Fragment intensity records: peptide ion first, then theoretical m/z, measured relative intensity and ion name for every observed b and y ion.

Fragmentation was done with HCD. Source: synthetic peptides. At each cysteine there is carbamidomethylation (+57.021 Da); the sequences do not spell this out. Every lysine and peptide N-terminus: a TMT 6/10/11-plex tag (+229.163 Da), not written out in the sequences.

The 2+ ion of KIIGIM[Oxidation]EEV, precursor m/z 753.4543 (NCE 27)
118.086  2 [y1]
247.129  2 [y2]
376.171  1 [y3]
435.812  4 [b4^2+]
492.355  16 [b5^2+]
523.207  8 [y4]
565.872  25 [b6^2+]
587.428  7 [b1]
630.393  39 [b7^2+]
636.291  2 [y5]
694.915  100 [b8^2+]
700.512  10 [b2]
806.396  4 [y7]
813.596  13 [b3]
870.618  4 [b4]
983.702  11 [b5]
1130.737  3 [b6]
1259.780  1 [b7]

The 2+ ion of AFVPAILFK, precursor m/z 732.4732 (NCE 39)
301.207  45 [b1]
376.276  51 [y1]
448.276  100 [b2]
523.344  29 [y2]
547.344  79 [b3]
636.428  36 [y3]
715.434  12 [b5]
828.518  13 [b6]
917.602  74 [y6]
1016.671  12 [y7]
1163.739  9 [y8]

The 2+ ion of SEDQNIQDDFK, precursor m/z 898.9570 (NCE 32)
317.202  14 [b1]
376.276  33 [y1]
446.245  15 [b2]
523.344  100 [y2]
561.272  93 [b3]
638.371  47 [y3]
689.330  20 [b4]
753.398  18 [y4]
803.373  45 [b5]
881.457  33 [y5]
916.457  25 [b6]
994.541  11 [y6]
1044.516  14 [b7]
1108.584  12 [y7]
1159.543  35 [b8]
1236.642  21 [y8]
1274.570  53 [b9]
1351.669  9 [y9]
1421.638  6 [b10]
1480.712  7 [y10]

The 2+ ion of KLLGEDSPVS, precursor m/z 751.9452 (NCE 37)
205.118  3 [y2]
302.171  14 [y3]
389.203  1 [y4]
500.334  14 [b5^2+]
557.847  100 [b6^2+]
587.428  6 [b1]
601.363  38 [b7^2+]
649.890  12 [b8^2+]
699.424  4 [b9^2+]
700.512  5 [b2]
813.596  4 [b3]
870.618  2 [b4]
999.660  3 [b5]
1114.687  11 [b6]
1201.719  5 [b7]

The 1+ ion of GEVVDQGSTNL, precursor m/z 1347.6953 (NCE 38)
246.145  2 [y2]
287.192  14 [b1]
416.234  100 [b2]
515.303  67 [b3]
614.371  32 [b4]
729.398  89 [b5]
857.457  16 [b6]
914.478  12 [b7]
1001.510  9 [b8]
1102.558  2 [b9]
1216.601  4 [b10]

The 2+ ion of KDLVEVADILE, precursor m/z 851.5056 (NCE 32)
261.145  4 [y2]
522.329  8 [b5^2+]
571.863  8 [b6^2+]
607.381  7 [b7^2+]
664.895  100 [b8^2+]
702.455  1 [b2]
721.437  26 [b9^2+]
777.979  7 [b10^2+]
914.608  1 [b4]
1043.650  1 [b5]
1142.719  1 [b6]
1213.756  1 [b7]
1328.783  3 [b8]

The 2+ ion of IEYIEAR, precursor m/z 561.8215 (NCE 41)
175.119  64 [y1]
246.156  100 [y2]
343.254  22 [b1]
375.199  5 [y3]
472.297  69 [b2]
488.283  5 [y4]
635.360  76 [b3]
651.346  19 [y5]
748.444  29 [b4]
780.389  16 [y6]
877.487  21 [b5]

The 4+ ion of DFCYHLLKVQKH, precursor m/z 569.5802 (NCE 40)
156.077  100 [y1]
345.197  32 [b1]
476.713  28 [b5^2+]
487.654  2 [y8^3+]
492.266  16 [b2]
512.620  4 [b8^3+]
513.335  12 [y2]
533.255  7 [b6^2+]
545.642  2 [b9^3+]
549.363  12 [y5^2+]
588.329  2 [b10^3+]
589.797  3 [b7^2+]
605.905  33 [y6^2+]
641.393  7 [y3]
644.375  2 [y11^3+]
652.296  40 [b3]
662.447  24 [y7^2+]
707.415  5 [b11^3+]
730.977  5 [y8^2+]
740.462  6 [y4]
768.426  3 [b8^2+]
812.509  1 [y9^2+]
815.360  28 [b4]
817.960  2 [b9^2+]
952.418  4 [b5]

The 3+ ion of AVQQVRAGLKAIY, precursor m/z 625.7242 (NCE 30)
182.081  21 [y1]
295.165  12 [y2]
301.207  83 [b1]
400.276  71 [b2]
456.285  100 [b6^2+]
491.803  21 [b7^2+]
520.314  8 [b8^2+]
528.334  75 [b3]
560.856  17 [y8^2+]
610.390  21 [y9^2+]
656.393  58 [b4]
674.419  4 [y10^2+]
723.460  12 [y4]
738.448  21 [y11^2+]
755.485  21 [b10^2+]
787.983  33 [y12^2+]
791.004  4 [b11^2+]
836.544  8 [y5]
893.566  17 [y6]
964.603  25 [y7]

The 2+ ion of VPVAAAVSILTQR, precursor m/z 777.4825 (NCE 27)
175.119  4 [y1]
329.239  100 [b1]
525.360  2 [b3]
596.397  3 [b4]
613.367  6 [y12^2+]
667.434  1 [b5]
717.425  2 [y6]
738.471  2 [b6]
816.494  2 [y7]
837.540  1 [b7]
887.531  2 [y8]
958.568  2 [y9]
1029.605  2 [y10]
1150.740  1 [b10]
1225.726  40 [y12]

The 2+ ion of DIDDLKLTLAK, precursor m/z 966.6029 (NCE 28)
345.197  12 [b1]
376.276  38 [y1]
447.313  22 [y2]
458.281  11 [b2]
560.397  14 [y3]
566.397  7 [y6^2+]
573.308  35 [b3]
622.939  94 [y7^2+]
661.445  15 [y4]
680.452  83 [y8^2+]
688.335  51 [b4]
737.966  8 [y9^2+]
743.450  8 [b9^2+]
774.529  16 [y5]
778.969  21 [b10^2+]
794.508  100 [y10^2+]
801.419  9 [b5]
1131.786  9 [y6]
1158.677  7 [b6]
1244.871  25 [y7]
1271.761  8 [b7]
1359.898  16 [y8]
1485.893  7 [b9]

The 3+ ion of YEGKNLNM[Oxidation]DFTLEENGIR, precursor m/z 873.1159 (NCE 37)
175.119  87 [y1]
288.203  10 [y2]
345.224  13 [y3]
393.234  37 [b1]
459.267  69 [y4]
468.781  29 [b4^2+]
522.276  50 [b2]
525.803  61 [b5^2+]
579.298  11 [b3]
582.345  52 [b6^2+]
588.310  55 [y5]
639.366  100 [b7^2+]
717.353  27 [y6]
770.398  40 [b9^2+]
830.437  44 [y7]
843.932  15 [b10^2+]
894.456  18 [b11^2+]
931.484  26 [y8]
1048.536  13 [y16^2+]
1050.598  8 [b5]
1078.553  81 [y9]
1193.580  26 [y10]

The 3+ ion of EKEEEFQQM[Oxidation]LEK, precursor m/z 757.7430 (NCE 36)
358.739  5 [b2^2+]
359.213  10 [b1]
376.276  69 [y1]
423.260  21 [b3^2+]
487.782  33 [b4^2+]
505.318  68 [y2]
552.303  88 [b5^2+]
618.402  61 [y3]
625.837  54 [b6^2+]
689.866  100 [b7^2+]
716.471  4 [b2]
753.896  81 [b8^2+]
765.438  13 [y4]
827.413  11 [b9^2+]
845.513  7 [b3]
883.955  3 [b10^2+]
893.496  9 [y5]
948.477  8 [b11^2+]
957.008  1 [y11^2+]
974.556  13 [b4]
1021.555  5 [y6]
1103.599  31 [b5]
1168.623  2 [y7]
1250.667  22 [b6]
1378.725  18 [b7]
1506.784  5 [b8]
1895.946  3 [b11]

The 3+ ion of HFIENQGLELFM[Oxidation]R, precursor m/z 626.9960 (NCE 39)
175.119  15 [y1]
184.118  3 [b1^2+]
235.115  1 [y3^2+]
257.652  16 [b2^2+]
314.194  11 [b3^2+]
322.154  5 [y2]
367.229  84 [b1]
378.716  22 [b4^2+]
435.737  22 [b5^2+]
469.223  14 [y3]
499.766  10 [b6^2+]
514.298  100 [b2]
528.277  15 [b7^2+]
582.307  14 [y4]
627.382  42 [b3]
711.349  16 [y5]
756.424  23 [b4]
824.433  5 [y6]
870.467  13 [b5]
881.455  8 [y7]
998.526  1 [b6]
1055.547  3 [b7]